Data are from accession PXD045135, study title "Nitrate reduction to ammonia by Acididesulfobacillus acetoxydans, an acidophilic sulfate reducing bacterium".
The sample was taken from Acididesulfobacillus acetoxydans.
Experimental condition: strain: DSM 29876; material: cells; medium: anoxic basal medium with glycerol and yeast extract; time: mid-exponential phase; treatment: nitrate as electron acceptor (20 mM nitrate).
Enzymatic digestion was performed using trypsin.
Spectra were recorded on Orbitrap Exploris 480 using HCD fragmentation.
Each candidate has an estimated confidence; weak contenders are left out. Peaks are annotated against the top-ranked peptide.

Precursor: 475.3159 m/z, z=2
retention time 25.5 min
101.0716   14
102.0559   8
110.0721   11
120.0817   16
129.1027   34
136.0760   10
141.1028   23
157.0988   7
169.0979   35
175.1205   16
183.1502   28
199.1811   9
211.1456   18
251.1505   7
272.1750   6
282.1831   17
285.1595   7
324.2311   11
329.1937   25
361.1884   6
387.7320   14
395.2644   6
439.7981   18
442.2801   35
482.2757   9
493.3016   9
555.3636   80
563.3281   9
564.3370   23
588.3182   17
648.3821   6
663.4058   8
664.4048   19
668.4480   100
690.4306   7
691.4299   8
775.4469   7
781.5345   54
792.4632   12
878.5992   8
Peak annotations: 141.1028 a2, 169.0979 b2, 175.1205 y1, 183.1502 internal PI-CO, 211.1456 internal PI, 272.1750 y2, 282.1831 b3, 324.2311 internal PII, 329.1937 y3, 395.2644 b4, 439.7981 y8(2+), 442.2801 y4, 555.3636 y5, 668.4480 y6, 781.5345 y7, 878.5992 y8
First choice: APIILIGPR (0.99)
PTMs: none
Theoretical neutral mass: 948.6120 Da
Precursor error: +5.5 ppm
Source protein: Cell wall binding repeat 2 (DEACI_0222, A0A8S0XA93)
Species: Acididesulfobacillus acetoxydans
Neutral mass: 948.617 Da